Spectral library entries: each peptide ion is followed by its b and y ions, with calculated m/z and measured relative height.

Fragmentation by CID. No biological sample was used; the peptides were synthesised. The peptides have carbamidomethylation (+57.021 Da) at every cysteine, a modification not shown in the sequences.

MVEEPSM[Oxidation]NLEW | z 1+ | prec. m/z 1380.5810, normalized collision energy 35
* 892.387 -> 100 "y7"
* 1176.491 -> 85 "b10"
* 1047.448 -> 46 "b9"
* 1021.430 -> 19 "y8"
* 1150.472 -> 13 "y9"
* 820.322 -> 9 "b7"
* 934.365 -> 6 "b8"
* 673.286 -> 2 "b6"
* 708.302 -> 2 "y5"
* 795.334 -> 1 "y6"

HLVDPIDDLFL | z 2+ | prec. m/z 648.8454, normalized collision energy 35
* 583.298 -> 100 "b10^2"
* 1018.520 -> 34 "b9"
* 509.764 -> 33 "b9^2"
* 279.170 -> 11 "y2"
* 905.436 -> 6 "b8"
* 675.382 -> 3 "b6"
* 1165.589 -> 3 "b10"
* 453.222 -> 2 "b8^2"
* 465.246 -> 2 "b4"
* 622.308 -> 2 "y5"
* 790.409 -> 2 "b7"
* 832.445 -> 2 "y7"
* 947.472 -> 1 "y8"

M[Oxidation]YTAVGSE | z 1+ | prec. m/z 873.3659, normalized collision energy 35
* 582.259 -> 100 "b5"
* 726.313 -> 32 "b7"
* 483.191 -> 28 "b4"
* 639.281 -> 23 "b6"
* 563.267 -> 16 "y6"
* 462.219 -> 13 "y5"
* 311.106 -> 12 "b2"
* 412.154 -> 9 "b3"
* 391.182 -> 7 "y4"
* 292.114 -> 2 "y3"

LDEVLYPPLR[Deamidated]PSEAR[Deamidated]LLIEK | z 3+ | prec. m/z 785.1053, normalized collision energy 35
* 810.970 -> 100 "y14^2"
* 733.377 -> 64 "b6"
* 892.501 -> 35 "y15^2"
* 578.832 -> 13 "y10^2"
* 949.043 -> 12 "y16^2"
* 1156.657 -> 11 "y10"
* 657.375 -> 10 "y11^2"
* 570.313 -> 9 "b5"
* 422.269 -> 5 "y7^2"
* 457.229 -> 5 "b4"
* 762.443 -> 5 "y13^2"
* 1040.566 -> 5 "b9"
* 927.482 -> 3 "b8"
* 983.038 -> 3 "b17^2"
* 1197.651 -> 3 "b10"
* 389.239 -> 2 "y3"
* 502.324 -> 2 "y4"
* 615.408 -> 2 "y5"
* 830.429 -> 2 "b7"
* 998.578 -> 2 "y17^2"
* 358.161 -> 1 "b3"
* 772.493 -> 1 "y6"
* 926.496 -> 1 "b16^2"
* 1039.580 -> 1 "b18^2"

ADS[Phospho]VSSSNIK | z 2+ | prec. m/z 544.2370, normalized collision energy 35
* 635.336 -> 100 "y6"
* 461.272 -> 11 "y4"
* 734.404 -> 10 "y7"
* 901.403 -> 8 "y8"
* 187.071 -> 7 "b2"
* 354.070 -> 6 "b3"
* 374.240 -> 5 "y3"
* 508.718 -> 4 "y9^2"
* 941.361 -> 3 "b9"
* 260.197 -> 2 "y2"
* 451.205 -> 2 "y8^2"
* 548.304 -> 2 "y5"

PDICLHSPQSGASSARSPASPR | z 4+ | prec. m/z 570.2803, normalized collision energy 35
* 689.345 -> 100 "y20^3"
* 486.202 -> 69 "b4"
* 651.650 -> 34 "y19^3"
* 728.369 -> 32 "y15^2"
* 615.813 -> 30 "y13^2"
* 771.885 -> 29 "y16^2"
* 412.192 -> 18 "b7^2"
* 514.925 -> 15 "y16^3"
* 213.087 -> 12 "b2"
* 823.377 -> 12 "b7"
* 508.268 -> 11 "y10^2"
* 679.842 -> 11 "y14^2"
* 543.786 -> 9 "y11^2"
* 736.345 -> 9 "b6"
* 560.612 -> 8 "y17^3"
* 368.676 -> 7 "b6^2"
* 524.748 -> 6 "b9^2"
* 598.306 -> 6 "y18^3"
* 840.414 -> 6 "y17^2"
* 527.294 -> 5 "y5"
* 555.599 -> 5 "b16^3"
* 599.286 -> 5 "b5"
* 326.171 -> 4 "b3"
* 719.325 -> 4 "b14^2"
* 464.752 -> 3 "y9^2"
* 896.956 -> 3 "y18^2"
* 460.718 -> 2 "b8^2"
* 614.326 -> 2 "y6"
* 616.960 -> 2 "b18^3"
* 669.650 -> 2 "b20^3"
* 754.844 -> 2 "b15^2"
* 841.464 -> 2 "y8"
* 410.878 -> 1 "y13^3"
* 421.236 -> 1 "y8^2"
* 453.564 -> 1 "y14^3"
* 584.609 -> 1 "b17^3"
* 596.774 -> 1 "b11^2"
* 632.293 -> 1 "b12^2"
* 640.639 -> 1 "b19^3"
* 675.809 -> 1 "b13^2"

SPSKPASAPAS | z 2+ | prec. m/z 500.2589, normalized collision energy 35
* 726.378 -> 100 "b8"
* 447.738 -> 77 "b10^2"
* 274.140 -> 64 "y3"
* 400.219 -> 20 "b4"
* 412.219 -> 20 "b9^2"
* 600.299 -> 20 "y7"
* 345.177 -> 11 "y4"
* 815.426 -> 11 "y9"
* 456.743 -> 9 "y10^2"
* 655.341 -> 9 "b7"
* 568.309 -> 7 "b6"
* 185.092 -> 6 "b2"
* 728.394 -> 4 "y8"
* 272.124 -> 3 "b3"
* 408.217 -> 3 "y9^2"
* 432.209 -> 3 "y5"
* 894.468 -> 3 "b10"

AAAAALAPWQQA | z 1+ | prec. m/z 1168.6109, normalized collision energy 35
* 629.304 -> 100 "y5"
* 1079.563 -> 49 "b11"
* 700.341 -> 22 "y6"
* 951.505 -> 17 "b10"
* 540.314 -> 16 "b7"
* 813.425 -> 8 "y7"
* 823.446 -> 6 "b9"
* 884.462 -> 5 "y8"
* 955.500 -> 4 "y9"
* 1026.537 -> 4 "y10"
* 469.277 -> 3 "b6"
* 637.367 -> 1 "b8"
* 1097.574 -> 1 "y11"

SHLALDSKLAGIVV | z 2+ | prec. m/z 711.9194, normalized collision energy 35
* 653.380 -> 100 "b13^2"
* 603.846 -> 66 "b12^2"
* 547.304 -> 17 "b11^2"
* 1206.684 -> 11 "b12"
* 522.303 -> 8 "b5"
* 1036.579 -> 8 "b10"
* 637.330 -> 7 "b6"
* 338.182 -> 6 "b3"
* 901.535 -> 6 "y9"
* 1198.741 -> 6 "y12"
* 1014.619 -> 5 "y10"
* 1085.656 -> 5 "y11"
* 409.219 -> 4 "b4"
* 786.508 -> 4 "y8"
* 225.098 -> 3 "b2"
* 724.362 -> 3 "b7"
* 965.541 -> 3 "b9"
* 1093.600 -> 3 "b11"
* 217.155 -> 2 "y2"
* 483.274 -> 2 "b9^2"
* 668.403 -> 2 "y13^2"
* 852.457 -> 2 "b8"
* 518.793 -> 1 "b10^2"
* 571.381 -> 1 "y6"
* 599.874 -> 1 "y12^2"
* 699.476 -> 1 "y7"

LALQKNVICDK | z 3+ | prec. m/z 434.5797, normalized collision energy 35
* 535.254 -> 100 "y4"
* 384.242 -> 81 "b7^2"
* 422.170 -> 21 "y3"
* 668.409 -> 17 "b6"
* 520.800 -> 14 "b9^2"
* 334.708 -> 12 "b6^2"
* 277.687 -> 9 "b5^2"
* 426.271 -> 8 "b4"
* 748.366 -> 6 "y6"
* 268.131 -> 5 "y4^2"
* 374.687 -> 5 "y6^2"
* 554.366 -> 5 "b5"
* 634.323 -> 5 "y5"
* 767.477 -> 4 "b7"
* 185.128 -> 3 "b2"
* 317.665 -> 3 "y5^2"
* 594.824 -> 3 "y10^2"
* 559.305 -> 2 "y9^2"
* 262.140 -> 1 "y2"
* 440.784 -> 1 "b8^2"
* 502.763 -> 1 "y8^2"

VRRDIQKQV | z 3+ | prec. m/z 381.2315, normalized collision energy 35
* 521.809 -> 100 "y8^2"
* 448.775 -> 84 "b7^2"
* 264.156 -> 36 "b4^2"
* 512.804 -> 16 "b8^2"
* 384.727 -> 10 "b6^2"
* 615.382 -> 5 "y5"
* 527.305 -> 4 "b4"
* 118.086 -> 2 "y1"
* 206.643 -> 2 "b3^2"
* 246.145 -> 2 "y2"
* 320.698 -> 2 "b5^2"
* 374.240 -> 2 "y3"
* 365.708 -> 1 "y6^2"

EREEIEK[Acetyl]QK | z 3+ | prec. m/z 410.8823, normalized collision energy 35
* 574.320 -> 100 "y4"
* 445.277 -> 70 "y3"
* 287.663 -> 28 "y4^2"
* 393.685 -> 28 "b6^2"
* 544.236 -> 27 "b4"
* 329.164 -> 20 "b5^2"
* 275.171 -> 17 "y2"
* 344.205 -> 17 "y5^2"
* 478.738 -> 12 "b7^2"
* 657.320 -> 9 "b5"
* 147.113 -> 7 "y1"
* 542.767 -> 7 "b8^2"
* 223.142 -> 6 "y3^2"
* 473.248 -> 4 "y7^2"
* 551.299 -> 4 "y8^2"
* 687.404 -> 4 "y5"
* 272.622 -> 3 "b4^2"
* 786.363 -> 3 "b6"
* 286.151 -> 2 "b2"

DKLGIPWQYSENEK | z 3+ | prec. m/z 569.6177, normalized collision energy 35
* 590.767 -> 100 "y9^2"
* 527.319 -> 60 "b5"
* 769.336 -> 44 "y6"
* 469.758 -> 30 "b8^2"
* 606.273 -> 17 "y5"
* 732.362 -> 16 "y12^2"
* 551.290 -> 12 "b9^2"
* 897.395 -> 10 "y7"
* 385.172 -> 8 "y6^2"
* 449.201 -> 7 "y7^2"
* 810.451 -> 7 "b7"
* 414.235 -> 6 "b4"
* 647.309 -> 6 "y10^2"
* 675.820 -> 6 "y11^2"
* 405.729 -> 5 "b7^2"
* 938.509 -> 5 "b8"
* 519.241 -> 4 "y4"
* 244.129 -> 3 "b2"
* 357.213 -> 3 "b3"
* 542.241 -> 3 "y8^2"
* 624.372 -> 3 "b6"
* 390.198 -> 2 "y3"
* 780.870 -> 2 "b13^2"
* 312.689 -> 1 "b6^2"
* 594.806 -> 1 "b10^2"

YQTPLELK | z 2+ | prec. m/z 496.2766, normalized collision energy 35
* 700.424 -> 100 "y6"
* 292.129 -> 50 "b2"
* 599.376 -> 35 "y5"
* 260.197 -> 12 "y2"
* 393.177 -> 12 "b3"
* 732.356 -> 6 "b6"
* 828.483 -> 4 "y7"
* 414.745 -> 2 "y7^2"